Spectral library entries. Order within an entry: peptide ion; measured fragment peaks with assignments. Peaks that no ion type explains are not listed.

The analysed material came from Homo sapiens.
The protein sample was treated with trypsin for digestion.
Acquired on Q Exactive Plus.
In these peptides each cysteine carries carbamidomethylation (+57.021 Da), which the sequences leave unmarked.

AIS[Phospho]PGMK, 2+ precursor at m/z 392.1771
(129.102 | 204) y1-H2O
(130.085 | 108) y1-NH3
(147.112 | 178) y1
(155.081 | 103) internal PG
(157.133 | 999) a2
(185.128 | 128) b2
(254.149 | 83) b3-H3PO4
(260.143 | 25) y2-H2O
(265.059 | 16) internal S[Phospho]P
(278.152 | 202) y2
(286.121 | 56) internal PGM
(307.671 | 96) y6-H3PO4(2+)
(322.078 | 63) internal S[Phospho]PG
(335.173 | 171) y3
(352.125 | 32) b3
(432.226 | 636) y4
(501.248 | 639) y5-H3PO4
(599.222 | 180) y5
(614.329 | 259) y6-H3PO4
ID confidence: 0.99